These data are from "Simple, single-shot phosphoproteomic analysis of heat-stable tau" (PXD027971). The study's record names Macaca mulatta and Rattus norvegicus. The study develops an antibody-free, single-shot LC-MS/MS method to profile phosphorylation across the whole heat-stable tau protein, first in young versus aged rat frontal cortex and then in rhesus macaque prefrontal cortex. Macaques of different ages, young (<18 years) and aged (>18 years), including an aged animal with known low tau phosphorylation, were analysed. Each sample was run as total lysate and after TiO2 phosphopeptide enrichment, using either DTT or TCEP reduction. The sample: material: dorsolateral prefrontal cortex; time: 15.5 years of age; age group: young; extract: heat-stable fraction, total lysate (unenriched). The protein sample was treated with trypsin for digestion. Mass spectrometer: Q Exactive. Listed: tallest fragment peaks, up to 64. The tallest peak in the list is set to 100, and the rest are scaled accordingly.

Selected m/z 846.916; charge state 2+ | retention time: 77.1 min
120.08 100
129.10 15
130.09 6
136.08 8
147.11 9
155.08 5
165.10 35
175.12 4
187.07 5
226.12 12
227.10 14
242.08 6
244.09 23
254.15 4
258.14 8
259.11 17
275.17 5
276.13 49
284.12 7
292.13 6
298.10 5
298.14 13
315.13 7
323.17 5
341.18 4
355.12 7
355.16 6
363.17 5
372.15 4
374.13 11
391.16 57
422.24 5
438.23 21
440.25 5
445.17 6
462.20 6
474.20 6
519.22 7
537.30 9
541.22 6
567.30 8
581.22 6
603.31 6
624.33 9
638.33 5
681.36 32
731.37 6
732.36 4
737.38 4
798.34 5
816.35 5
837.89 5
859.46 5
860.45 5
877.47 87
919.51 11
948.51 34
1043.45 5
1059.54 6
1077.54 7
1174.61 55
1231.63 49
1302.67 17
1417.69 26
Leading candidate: FQDAGPQ[+0.9840]APVGSVYQK
Reliability: 98%
Molecular formula: C76H113N19O25 | Intensity explained: 85% | Cleavages seen: 12 of 15 | Precursor neutral mass: 1691.817 Da
Interpreted peaks: [(147.11, "y1+ +K"), (275.17, "y2+ +Q"), (438.23, "y3+ +Y"), (537.30, "y4+ +V"), (624.33, "y5+ +S"), (681.36, "y6+ +G"), (877.47, "y8+ +PV"), (948.51, "y9+ +A"), (1174.61, "y11+ +PQ[+0.9840]"), (1231.63, "y12+ +G"), (1302.67, "y13+ +A"), (1417.69, "y14+ +D"), (276.13, "b2+ +FQ"), (391.16, "b3+ +D"), (462.20, "b4+ +A"), (519.22, "b5+ +G"), (816.35, "b8+ +PQ[+0.9840]A"), (129.10, "y1-H2O+"), (130.09, "y1-NH3+"), (258.14, "y2-NH3+"), (859.46, "y8-H2O+"), (860.45, "y8-NH3+"), (1059.54, "y10-H2O+"), (259.11, "b2-NH3+"), (374.13, "b3-NH3+"), (445.17, "b4-NH3+"), (798.34, "b8-H2O+"), (363.17, "a3+"), (155.08, "int. GP"), (187.07, "int. DA"), (226.12, "int. AGP"), (227.10, "int. PQ[+0.9840]"), (244.09, "int. QD"), (254.15, "int. PVG"), (284.12, "int. GPQ[+0.9840]"), (292.13, "int. YQ"), (298.14, "int. PQ[+0.9840]A"), (315.13, "int. QDA"), (341.18, "int. PVGS"), (355.16, "int. AGPQ[+0.9840]"), (372.15, "int. QDAG"), (440.25, "int. PVGSV"), (603.31, "int. PVGSVY"), (120.08, "F immonium"), (136.08, "Y immonium")]